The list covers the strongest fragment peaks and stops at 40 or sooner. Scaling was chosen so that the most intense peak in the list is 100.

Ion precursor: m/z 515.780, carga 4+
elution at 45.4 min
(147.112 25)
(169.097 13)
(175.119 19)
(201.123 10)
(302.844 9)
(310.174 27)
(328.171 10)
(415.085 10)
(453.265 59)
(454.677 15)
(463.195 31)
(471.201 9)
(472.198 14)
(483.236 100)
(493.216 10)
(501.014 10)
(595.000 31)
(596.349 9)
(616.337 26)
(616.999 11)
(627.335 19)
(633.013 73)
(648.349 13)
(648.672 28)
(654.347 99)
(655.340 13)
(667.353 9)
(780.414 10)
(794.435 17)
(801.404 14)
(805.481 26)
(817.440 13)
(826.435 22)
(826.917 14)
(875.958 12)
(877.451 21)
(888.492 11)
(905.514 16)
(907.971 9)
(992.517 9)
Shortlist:
1. VNGRPLEM[Oxidation]IEPRTLQYK - probable
Molecular formula: C90H150N26O27S | Calculated monoisotopic mass: 2059.0884 Da | Backbone bonds with an ion: 6 of 16 | Protein's organism: Mus musculus | Residues whose order the peaks leave open: G3-R4, P5-E10, P11-Q15
Fragment assignments:
147.112 y1
310.174 y2
328.171 internal NGR
453.265 y7++
596.349 internal PRTLQ
616.337 y15+++
654.347 y16+++
817.440 y13++
875.958 b15++
888.492 y7-NH3
905.514 y7

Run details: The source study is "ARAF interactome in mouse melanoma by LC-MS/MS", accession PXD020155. The analysed material came from Mus musculus. The protein sample was treated with trypsin for digestion. Data were collected with HCD fragmentation on Q Exactive HF-X.